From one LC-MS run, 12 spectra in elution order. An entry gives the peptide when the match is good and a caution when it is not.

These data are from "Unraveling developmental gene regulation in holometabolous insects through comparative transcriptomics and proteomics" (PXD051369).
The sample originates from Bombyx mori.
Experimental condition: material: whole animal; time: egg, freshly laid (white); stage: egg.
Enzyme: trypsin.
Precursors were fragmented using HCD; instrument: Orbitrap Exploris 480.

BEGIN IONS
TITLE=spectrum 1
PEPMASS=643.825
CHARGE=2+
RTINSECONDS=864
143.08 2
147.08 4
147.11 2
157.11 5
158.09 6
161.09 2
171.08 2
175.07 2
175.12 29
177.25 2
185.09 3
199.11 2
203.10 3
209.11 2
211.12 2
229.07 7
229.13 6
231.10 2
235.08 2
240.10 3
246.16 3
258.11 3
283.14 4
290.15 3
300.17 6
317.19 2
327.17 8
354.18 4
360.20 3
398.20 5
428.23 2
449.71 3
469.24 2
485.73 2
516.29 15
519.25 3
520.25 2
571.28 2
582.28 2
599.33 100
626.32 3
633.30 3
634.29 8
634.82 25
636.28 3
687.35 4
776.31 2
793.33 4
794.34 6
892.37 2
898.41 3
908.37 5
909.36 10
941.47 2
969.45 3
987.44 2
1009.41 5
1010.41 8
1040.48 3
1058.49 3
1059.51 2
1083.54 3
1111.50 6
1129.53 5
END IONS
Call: RAAGGGEGAGGGAAAR isolated at M+1
Confidence in the match: 0.90
Not ruled out: none close
Molecular formula: C49H84N22O19; Calculated mass: 1284.6283 Da; Measured neutral mass: 1285.635 Da (M+1 peak)
Annotation: 157.11 = y(1)-18, 158.09 = y(1)-17, 175.12 = y(1), 211.12 = b(2)-17, 229.13 = y(2)-17, 240.10 = internal EGA-18, 246.16 = y(2), 258.11 = internal EGA, 300.17 = y(3)-17, 317.19 = y(3), 428.23 = y(5)-17, 449.71 = b(12)^2+, 634.82 = parent-17^2+, 687.35 = y(9), 898.41 = b(12), 969.45 = b(13), 1040.48 = b(14), 1058.49 = y(14), 1129.53 = y(15)

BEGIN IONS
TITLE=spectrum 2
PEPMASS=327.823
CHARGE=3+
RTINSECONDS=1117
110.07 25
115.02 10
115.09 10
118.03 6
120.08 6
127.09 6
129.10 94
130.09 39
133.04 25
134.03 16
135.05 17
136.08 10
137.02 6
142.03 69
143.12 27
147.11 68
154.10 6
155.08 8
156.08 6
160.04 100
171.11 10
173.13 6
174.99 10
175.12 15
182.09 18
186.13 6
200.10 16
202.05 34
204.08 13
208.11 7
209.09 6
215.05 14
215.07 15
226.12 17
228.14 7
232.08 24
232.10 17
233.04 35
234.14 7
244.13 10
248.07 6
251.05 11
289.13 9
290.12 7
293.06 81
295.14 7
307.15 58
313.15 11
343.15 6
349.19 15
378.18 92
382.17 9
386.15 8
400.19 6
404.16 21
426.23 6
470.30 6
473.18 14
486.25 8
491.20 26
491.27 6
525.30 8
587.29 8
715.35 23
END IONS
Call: DKC[Carbamidomethyl]SLAC[Carbamidomethyl]K
Confidence in the match: 0.99
Not ruled out: none close
Molecular formula: C38H68N12O14S2; Calculated mass: 980.4419 Da; Measured neutral mass: 980.447 Da
Annotation: 129.10 = y(1)-18, 130.09 = y(1)-17, 133.04 = immonium C(cam), 147.11 = y(1), 226.12 = b(2)-18, 244.13 = b(2), 289.13 = y(2)-18, 290.12 = y(2)-17, 307.15 = y(2), 378.18 = y(3), 386.15 = b(3)-18, 404.16 = b(3), 473.18 = b(4)-18, 491.20 = b(4), 491.27 = y(4)

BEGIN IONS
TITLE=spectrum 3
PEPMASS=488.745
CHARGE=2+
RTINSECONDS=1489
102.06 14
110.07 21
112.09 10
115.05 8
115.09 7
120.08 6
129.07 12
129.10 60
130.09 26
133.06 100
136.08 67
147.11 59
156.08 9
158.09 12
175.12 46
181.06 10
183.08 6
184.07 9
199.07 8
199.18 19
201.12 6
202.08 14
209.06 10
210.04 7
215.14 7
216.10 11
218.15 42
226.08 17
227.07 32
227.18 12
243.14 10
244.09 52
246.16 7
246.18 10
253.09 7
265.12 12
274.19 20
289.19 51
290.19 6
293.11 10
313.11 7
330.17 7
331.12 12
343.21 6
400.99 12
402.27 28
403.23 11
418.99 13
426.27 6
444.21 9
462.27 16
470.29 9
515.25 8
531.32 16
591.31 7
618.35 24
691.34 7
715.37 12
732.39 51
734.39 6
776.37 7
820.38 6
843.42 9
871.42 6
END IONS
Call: DQNSELAAK isolated at M+1
Confidence in the match: 0.99
Not ruled out: none close
Molecular formula: C39H66N12O17; Calculated mass: 974.4669 Da; Measured neutral mass: 975.475 Da (M+1 peak)
Annotation: 102.06 = immonium E, 129.10 = y(1)-18, 130.09 = y(1)-17, 147.11 = y(1), 201.12 = y(2)-17, 216.10 = a(2), 218.15 = y(2), 226.08 = b(2)-18, 227.07 = b(2)-17, 244.09 = b(2), 289.19 = y(3), 330.17 = internal SEL, 331.12 = internal NSE, 402.27 = y(4), 444.21 = internal NSEL, 531.32 = y(5), 618.35 = y(6), 715.37 = y(7)-17, 732.39 = y(7), 843.42 = y(8)-17

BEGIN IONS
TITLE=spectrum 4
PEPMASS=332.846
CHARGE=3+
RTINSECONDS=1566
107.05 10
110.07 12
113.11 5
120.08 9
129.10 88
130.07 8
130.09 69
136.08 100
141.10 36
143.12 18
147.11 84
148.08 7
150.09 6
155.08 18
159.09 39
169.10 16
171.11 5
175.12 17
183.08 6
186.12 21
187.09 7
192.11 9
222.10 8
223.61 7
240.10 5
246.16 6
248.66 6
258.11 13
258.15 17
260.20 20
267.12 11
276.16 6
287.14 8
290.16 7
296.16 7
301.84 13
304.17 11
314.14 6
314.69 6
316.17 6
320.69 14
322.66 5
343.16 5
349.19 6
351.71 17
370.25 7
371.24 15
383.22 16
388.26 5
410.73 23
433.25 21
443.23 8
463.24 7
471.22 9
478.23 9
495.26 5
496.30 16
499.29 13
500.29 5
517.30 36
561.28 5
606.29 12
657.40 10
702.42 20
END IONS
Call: MYK[Carbamidomethyl]EQIK
Confidence in the match: 0.75
Not ruled out: other 0.25
Measured neutral mass: 995.516 Da
Annotation: 129.10 = y(1)-18, 130.09 = y(1)-17, 136.08 = immonium Y, 147.11 = y(1), 260.20 = y(2), 267.12 = a(2), 351.71 = y(5)^2+, 370.25 = y(3)-18, 371.24 = y(3)-17, 388.26 = y(3), 433.25 = y(6)^2+, 478.23 = internal YK[Carbamidomethyl]E, 499.29 = y(4)-18, 517.30 = y(4), 606.29 = internal YK[Carbamidomethyl]EQ, 702.42 = y(5)

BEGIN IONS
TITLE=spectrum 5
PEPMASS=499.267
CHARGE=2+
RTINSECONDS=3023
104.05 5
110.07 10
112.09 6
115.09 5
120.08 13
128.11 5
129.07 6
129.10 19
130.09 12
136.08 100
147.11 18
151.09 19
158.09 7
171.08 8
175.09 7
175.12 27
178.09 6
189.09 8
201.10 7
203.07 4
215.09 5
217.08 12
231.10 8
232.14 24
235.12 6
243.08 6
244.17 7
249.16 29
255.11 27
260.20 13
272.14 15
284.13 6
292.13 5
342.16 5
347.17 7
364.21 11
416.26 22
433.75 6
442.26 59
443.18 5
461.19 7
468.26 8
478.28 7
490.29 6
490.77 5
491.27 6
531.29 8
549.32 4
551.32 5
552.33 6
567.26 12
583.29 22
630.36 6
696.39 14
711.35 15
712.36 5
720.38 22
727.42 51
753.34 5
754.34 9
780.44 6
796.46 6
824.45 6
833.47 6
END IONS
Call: YLTETEIK isolated at M+1
Confidence in the match: 0.80
Not ruled out: other 0.20
Measured neutral mass: 996.519 Da (M+1 peak)
Annotation: 129.10 = y(1)-18, 130.09 = y(1)-17, 136.08 = immonium Y, 147.11 = y(1), 249.16 = a(2), 260.20 = y(2), 461.19 = internal TETE, 490.29 = y(4), 720.38 = y(6), 833.47 = y(7)

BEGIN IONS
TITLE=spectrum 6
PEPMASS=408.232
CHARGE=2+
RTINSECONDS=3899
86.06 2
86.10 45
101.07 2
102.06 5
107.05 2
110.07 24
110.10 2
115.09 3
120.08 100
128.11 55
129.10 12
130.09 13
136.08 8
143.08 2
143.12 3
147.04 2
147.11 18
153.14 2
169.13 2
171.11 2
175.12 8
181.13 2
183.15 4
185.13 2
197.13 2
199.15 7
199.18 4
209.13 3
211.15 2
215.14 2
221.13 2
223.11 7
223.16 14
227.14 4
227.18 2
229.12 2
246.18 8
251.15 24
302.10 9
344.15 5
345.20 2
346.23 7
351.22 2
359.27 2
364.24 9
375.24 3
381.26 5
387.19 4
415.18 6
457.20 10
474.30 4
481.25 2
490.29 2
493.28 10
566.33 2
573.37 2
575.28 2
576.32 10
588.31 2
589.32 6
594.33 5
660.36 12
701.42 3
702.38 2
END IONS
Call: [Acetyl]-LADDLVK
Confidence in the match: 0.90
Not ruled out: none close
Molecular formula: C36H62N8O13; Calculated mass: 814.4436 Da; Measured neutral mass: 814.449 Da
Annotation: 86.10 = immonium L/I, 128.11 = a(1), 129.10 = y(1)-18, 130.09 = y(1)-17, 147.11 = y(1), 199.15 = a(2), 209.13 = b(2)-18, 227.14 = b(2), 246.18 = y(2), 302.10 = internal ADD, 359.27 = y(3), 415.18 = internal ADDL, 457.20 = b(4), 474.30 = y(4), 589.32 = y(5), 660.36 = y(6)

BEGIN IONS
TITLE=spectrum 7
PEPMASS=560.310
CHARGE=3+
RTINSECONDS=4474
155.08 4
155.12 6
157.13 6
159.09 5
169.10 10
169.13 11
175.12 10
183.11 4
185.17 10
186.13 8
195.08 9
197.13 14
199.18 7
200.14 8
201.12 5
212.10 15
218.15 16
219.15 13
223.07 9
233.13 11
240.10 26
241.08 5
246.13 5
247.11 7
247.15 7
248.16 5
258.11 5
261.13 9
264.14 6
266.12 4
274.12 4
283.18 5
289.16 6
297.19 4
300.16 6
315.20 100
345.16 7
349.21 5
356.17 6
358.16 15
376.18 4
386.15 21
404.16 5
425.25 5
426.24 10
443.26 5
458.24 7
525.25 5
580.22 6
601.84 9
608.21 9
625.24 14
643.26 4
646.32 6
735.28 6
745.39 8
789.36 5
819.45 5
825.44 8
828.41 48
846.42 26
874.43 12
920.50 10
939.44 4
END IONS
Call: QYAIPGKTDLLETTK isolated at M+1
Confidence in the match: 0.75
Not ruled out: other 0.25
Measured neutral mass: 1677.908 Da (M+1 peak)
Annotation: 248.16 = y(2), 264.14 = a(2), 274.12 = b(2)-18, 345.16 = b(3)-18, 349.21 = y(3), 458.24 = b(4)-18, 601.84 = y(11)^2+, 819.45 = y(7), 920.50 = y(8)

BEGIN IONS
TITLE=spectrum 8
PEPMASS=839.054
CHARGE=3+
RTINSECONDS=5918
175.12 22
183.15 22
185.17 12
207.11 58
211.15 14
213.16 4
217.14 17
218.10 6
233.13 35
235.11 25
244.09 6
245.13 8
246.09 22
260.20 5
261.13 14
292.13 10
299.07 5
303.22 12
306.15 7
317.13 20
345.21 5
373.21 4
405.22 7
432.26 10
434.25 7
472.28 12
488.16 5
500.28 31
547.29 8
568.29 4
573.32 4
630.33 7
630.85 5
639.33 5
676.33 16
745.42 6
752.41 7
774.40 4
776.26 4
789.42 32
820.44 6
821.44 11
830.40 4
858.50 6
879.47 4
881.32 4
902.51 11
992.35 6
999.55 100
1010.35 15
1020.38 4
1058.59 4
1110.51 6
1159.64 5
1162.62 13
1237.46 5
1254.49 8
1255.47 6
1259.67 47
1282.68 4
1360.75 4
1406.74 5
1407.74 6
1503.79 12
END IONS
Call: SFAGC[Carbamidomethyl]NEDEPFPYPIIEDEKR isolated at M+2
Confidence in the match: 0.99
Not ruled out: none close
Molecular formula: C111H161N27O38S; Calculated mass: 2512.1217 Da; Measured neutral mass: 2514.140 Da (M+2 peak)
Annotation: 175.12 = y(1), 183.15 = internal PI-28, 207.11 = a(2), 211.15 = internal PI, 217.14 = internal PF-28, 233.13 = internal PY-28, 235.11 = b(2), 244.09 = internal NE, 245.13 = internal PF, 261.13 = internal PY, 303.22 = y(2), 306.15 = b(3), 432.26 = y(3), 488.16 = internal NEDE, 500.28 = y(8)^2+, 547.29 = y(4), 630.33 = y(10)^2+, 676.33 = y(5), 789.42 = y(6), 881.32 = b(8), 902.51 = y(7), 992.35 = b(9)-18, 999.55 = y(8), 1010.35 = b(9), 1162.62 = y(9), 1237.46 = b(11)-17, 1254.49 = b(11), 1259.67 = y(10), 1406.74 = y(11), 1407.74 = y(11) 13C, 1503.79 = y(12)

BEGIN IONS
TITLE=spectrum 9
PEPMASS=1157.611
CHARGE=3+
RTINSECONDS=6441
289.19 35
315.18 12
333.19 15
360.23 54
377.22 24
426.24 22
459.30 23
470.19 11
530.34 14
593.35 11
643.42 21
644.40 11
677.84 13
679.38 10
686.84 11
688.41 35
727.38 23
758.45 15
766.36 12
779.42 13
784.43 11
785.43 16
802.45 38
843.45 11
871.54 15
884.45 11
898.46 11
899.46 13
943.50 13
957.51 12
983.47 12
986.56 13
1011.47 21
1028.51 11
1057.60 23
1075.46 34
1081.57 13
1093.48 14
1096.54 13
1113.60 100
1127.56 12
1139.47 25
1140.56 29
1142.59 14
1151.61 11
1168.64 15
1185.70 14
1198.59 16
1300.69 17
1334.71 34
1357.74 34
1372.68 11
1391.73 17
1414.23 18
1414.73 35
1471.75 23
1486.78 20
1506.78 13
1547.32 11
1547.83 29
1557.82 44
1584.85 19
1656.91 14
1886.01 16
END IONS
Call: KTFPTINPQDETVITQVAEGDKADIDLAVAAAK isolated at M+1
Confidence in the match: 0.99
Not ruled out: none close
Molecular formula: C152H249N39O53; Calculated mass: 3468.7988 Da; Measured neutral mass: 3469.811 Da (M+1 peak)
Annotation: 289.19 = y(3), 360.23 = y(4), 377.22 = b(3), 426.24 = internal PTIN, 459.30 = y(5), 470.19 = internal PQDE, 530.34 = y(6), 593.35 = y(12)^2+, 643.42 = y(7), 677.84 = b(12)-18^2+, 679.38 = y(14)^2+, 686.84 = b(12)^2+, 688.41 = b(6), 727.38 = b(13)-18^2+, 758.45 = y(8), 779.42 = y(16)^2+, 784.43 = b(7)-18, 785.43 = b(7)-17, 802.45 = b(7), 843.45 = b(15)^2+, 871.54 = y(9), 898.46 = b(16)-18^2+, 943.50 = y(19)^2+, 986.56 = y(10), 1057.60 = y(11), 1142.59 = b(10), 1151.61 = parent-17^3+, 1185.70 = y(12), 1198.59 = b(22)-17^2+, 1334.71 = y(26)^2+, 1357.74 = y(14), 1372.68 = b(12), 1391.73 = y(27)^2+, 1414.23 = b(26)^2+, 1414.73 = b(26)^2+ 13C, 1471.75 = b(13), 1486.78 = y(15), 1547.32 = y(30)^2+, 1547.83 = y(30)^2+ 13C, 1557.82 = y(16), 1584.85 = b(14), 1656.91 = y(17), 1886.01 = y(19)

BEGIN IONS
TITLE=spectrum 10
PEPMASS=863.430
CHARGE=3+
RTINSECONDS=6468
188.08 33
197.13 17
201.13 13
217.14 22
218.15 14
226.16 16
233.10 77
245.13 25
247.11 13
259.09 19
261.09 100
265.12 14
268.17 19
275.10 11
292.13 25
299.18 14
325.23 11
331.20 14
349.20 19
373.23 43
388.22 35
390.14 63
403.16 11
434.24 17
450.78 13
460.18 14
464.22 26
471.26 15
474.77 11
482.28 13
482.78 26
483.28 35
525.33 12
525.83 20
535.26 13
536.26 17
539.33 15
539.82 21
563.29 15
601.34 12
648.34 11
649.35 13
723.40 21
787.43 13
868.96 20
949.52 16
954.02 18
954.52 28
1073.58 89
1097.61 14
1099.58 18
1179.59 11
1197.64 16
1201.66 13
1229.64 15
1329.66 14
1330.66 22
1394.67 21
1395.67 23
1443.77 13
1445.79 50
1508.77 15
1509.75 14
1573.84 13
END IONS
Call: MEEYQGLYGAPFKPAQTLVDMAK isolated at M+1
Confidence in the match: 0.99
Not ruled out: none close
Molecular formula: C117H179N27O35S2; Calculated mass: 2586.2498 Da; Measured neutral mass: 2587.268 Da (M+1 peak)
Annotation: 201.13 = y(2)-17, 217.14 = internal PF-28, 218.15 = y(2), 226.16 = internal KP, 233.10 = a(2), 245.13 = internal PF, 259.09 = internal EE, 261.09 = b(2), 292.13 = internal YQ, 299.18 = internal QGL, 349.20 = y(3), 373.23 = internal PFK, 390.14 = b(3), 464.22 = y(4), 563.29 = y(5), 601.34 = y(11)^2+, 723.40 = y(13)^2+, 787.43 = y(15)^2+, 868.96 = y(16)^2+, 954.02 = y(18)^2+, 954.52 = y(18)^2+ 13C, 1073.58 = y(10), 1099.58 = y(20)^2+, 1201.66 = y(11), 1445.79 = y(13), 1573.84 = y(15)

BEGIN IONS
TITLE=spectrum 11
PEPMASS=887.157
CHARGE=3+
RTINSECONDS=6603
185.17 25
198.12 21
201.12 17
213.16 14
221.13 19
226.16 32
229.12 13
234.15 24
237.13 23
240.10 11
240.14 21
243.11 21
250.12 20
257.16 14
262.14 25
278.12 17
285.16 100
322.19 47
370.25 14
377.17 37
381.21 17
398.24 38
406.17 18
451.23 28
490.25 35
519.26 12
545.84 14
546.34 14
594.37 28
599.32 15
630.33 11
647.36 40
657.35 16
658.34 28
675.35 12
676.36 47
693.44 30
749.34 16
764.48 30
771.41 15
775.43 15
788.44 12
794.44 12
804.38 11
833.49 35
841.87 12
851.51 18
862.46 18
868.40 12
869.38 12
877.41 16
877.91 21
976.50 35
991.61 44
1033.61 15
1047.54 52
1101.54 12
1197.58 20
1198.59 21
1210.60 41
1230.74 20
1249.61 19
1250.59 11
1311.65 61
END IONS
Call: GNLIPKPASLVASVTYANSVSVLDDK isolated at M+1
Confidence in the match: 0.99
Not ruled out: none close
Molecular formula: C118H196N30O39; Calculated mass: 2657.4276 Da; Measured neutral mass: 2658.449 Da (M+1 peak)
Annotation: 185.17 = internal LV-28, 201.12 = internal SL, 213.16 = internal LV, 226.16 = internal PK, 229.12 = internal LD, 257.16 = a(3), 262.14 = y(2), 285.16 = b(3), 370.25 = a(4), 377.17 = y(3), 381.21 = b(4)-17, 398.24 = b(4), 490.25 = y(4), 545.84 = b(11)^2+, 546.34 = b(11)^2+ 13C, 594.37 = internal PKPASL, 658.34 = y(6)-18, 676.36 = y(6), 775.43 = y(7), 862.46 = y(8), 976.50 = y(9), 991.61 = b(10), 1047.54 = y(10), 1210.60 = y(11), 1230.74 = b(13)-18, 1311.65 = y(12)

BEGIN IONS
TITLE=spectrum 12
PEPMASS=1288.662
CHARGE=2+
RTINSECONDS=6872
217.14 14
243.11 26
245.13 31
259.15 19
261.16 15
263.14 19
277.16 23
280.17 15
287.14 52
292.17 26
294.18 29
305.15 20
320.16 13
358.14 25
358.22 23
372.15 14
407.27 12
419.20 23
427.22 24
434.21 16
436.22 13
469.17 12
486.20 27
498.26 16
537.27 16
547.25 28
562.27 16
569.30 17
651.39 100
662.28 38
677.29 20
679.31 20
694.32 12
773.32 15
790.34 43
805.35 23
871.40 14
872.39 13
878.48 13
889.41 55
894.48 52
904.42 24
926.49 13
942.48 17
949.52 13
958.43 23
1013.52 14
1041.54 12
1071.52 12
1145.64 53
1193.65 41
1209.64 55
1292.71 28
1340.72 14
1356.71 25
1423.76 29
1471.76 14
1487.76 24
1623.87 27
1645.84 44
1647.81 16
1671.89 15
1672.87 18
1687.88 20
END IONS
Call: ITFPSIEAAPAFSTTFPFIFENK isolated at M+1
Confidence in the match: 0.60
Not ruled out: other 0.40
Measured neutral mass: 2575.309 Da (M+1 peak)
Annotation: 261.16 = y(2), 537.27 = y(4), 894.48 = y(7), 1041.54 = y(8), 1645.84 = y(14)